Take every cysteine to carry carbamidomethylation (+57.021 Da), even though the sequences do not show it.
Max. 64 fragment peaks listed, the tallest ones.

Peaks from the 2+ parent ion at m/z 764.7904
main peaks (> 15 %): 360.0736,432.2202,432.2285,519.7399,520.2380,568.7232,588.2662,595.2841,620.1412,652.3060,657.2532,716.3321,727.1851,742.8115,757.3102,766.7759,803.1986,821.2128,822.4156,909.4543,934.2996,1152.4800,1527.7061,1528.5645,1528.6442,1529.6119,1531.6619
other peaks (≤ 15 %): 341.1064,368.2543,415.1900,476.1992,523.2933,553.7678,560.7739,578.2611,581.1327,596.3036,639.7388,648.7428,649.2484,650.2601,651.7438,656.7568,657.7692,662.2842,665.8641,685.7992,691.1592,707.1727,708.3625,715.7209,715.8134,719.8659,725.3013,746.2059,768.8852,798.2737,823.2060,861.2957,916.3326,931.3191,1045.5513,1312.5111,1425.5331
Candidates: {"SECY(+79.97)SNIYEQR": 0.99}
Mods: phosphorylation on Y4; Chemical formula: C60H90N17O26PS; Mass error: -2.5 ppm; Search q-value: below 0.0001; Protein match: Zinc finger FYVE domain-containing protein 9 (ZFYVE9, O95405); Residues: 513-523; Species: Homo sapiens; Measured neutral mass: 1527.566 Da; Stretches of unproven order: S1-E2, E9-R11
Marked peaks: y3-NH3 (415.1900), y3 (432.2202), int(NIYE) (520.2380), y4-NH3 (578.2611), y4 (595.2841), b4 (620.1412), y9^2+ (656.7568), b5 (707.1727), y5 (708.3625), precursor-H3PO4^2+ (715.8134), b6-H2O (803.1986), b6 (821.2128), y6 (822.4156), y7 (909.4543), b7 (934.2996), y8 (1152.4800), y9 (1312.5111)

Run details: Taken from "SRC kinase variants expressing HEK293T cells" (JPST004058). Source organism: Homo sapiens. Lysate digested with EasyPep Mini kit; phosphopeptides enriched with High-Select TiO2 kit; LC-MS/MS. The sample: strain: HEK293T; material: cell lysate; extract: TiO2 phosphopeptide enrichment. The peptides come from proteins digested with trypsin.